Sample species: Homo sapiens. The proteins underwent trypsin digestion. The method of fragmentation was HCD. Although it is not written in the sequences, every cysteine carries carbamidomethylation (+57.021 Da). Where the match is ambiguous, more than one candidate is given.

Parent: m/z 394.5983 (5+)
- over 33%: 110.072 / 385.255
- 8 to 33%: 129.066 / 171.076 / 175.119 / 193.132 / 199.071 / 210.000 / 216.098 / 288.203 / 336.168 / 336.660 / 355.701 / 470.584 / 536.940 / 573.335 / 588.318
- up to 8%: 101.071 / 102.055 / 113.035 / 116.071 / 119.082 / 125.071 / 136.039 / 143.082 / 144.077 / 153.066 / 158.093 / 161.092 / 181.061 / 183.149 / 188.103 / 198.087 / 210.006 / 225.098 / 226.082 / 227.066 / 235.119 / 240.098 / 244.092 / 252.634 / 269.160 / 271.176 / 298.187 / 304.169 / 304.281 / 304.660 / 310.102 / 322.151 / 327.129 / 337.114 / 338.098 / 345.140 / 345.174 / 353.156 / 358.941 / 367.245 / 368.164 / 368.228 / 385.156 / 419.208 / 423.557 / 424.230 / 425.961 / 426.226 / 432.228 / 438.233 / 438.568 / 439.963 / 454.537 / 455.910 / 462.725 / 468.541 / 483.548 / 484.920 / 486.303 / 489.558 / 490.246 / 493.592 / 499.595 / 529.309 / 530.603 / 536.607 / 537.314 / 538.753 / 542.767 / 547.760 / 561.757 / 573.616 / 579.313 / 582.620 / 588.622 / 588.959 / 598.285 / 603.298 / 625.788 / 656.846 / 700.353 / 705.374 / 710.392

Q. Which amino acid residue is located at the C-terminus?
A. R (arginine).

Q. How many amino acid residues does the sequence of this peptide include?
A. 17 residues.

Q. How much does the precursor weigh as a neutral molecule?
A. Mass (neutral) 1967.955 Da, computed as (m/z − 1.00728) × 5.

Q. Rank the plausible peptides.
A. TNEQSPHSQIHHSTPIR
Confidence: 0.99

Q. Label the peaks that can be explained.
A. y3 (385.26), Imm-H (110.07), y3++ (193.13), y1 (175.12), b2 (216.10), y2 (288.20), y5 (573.34), y10++ (588.32), y6++ (355.70), y12+++ (470.58), b2-NH3 (199.07), y11+++ 13C (438.57), y11+++ (438.23), y13+++ (499.60), b3 (345.14), int(PH) (235.12), y7++ (424.23), y3-NH3 (368.23), b2-H2O (198.09), b3-H2O (327.13), int(NE) (244.09), y6 (710.39), Imm-Q (101.07), Imm-E (102.06), y3-H2O (367.25), y4 (486.30), int(NE-H2O) (226.08), y11++ (656.85), y12++ (705.37), y2-NH3 (271.18), y10-H2O++ (579.31), b10++ (561.76), int(HSQ) (353.16), int(HS) (225.10), y1-NH3 (158.09), int(PHSQIH) (700.35), a2 (188.10), int(SPH) (322.15)

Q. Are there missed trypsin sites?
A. None present.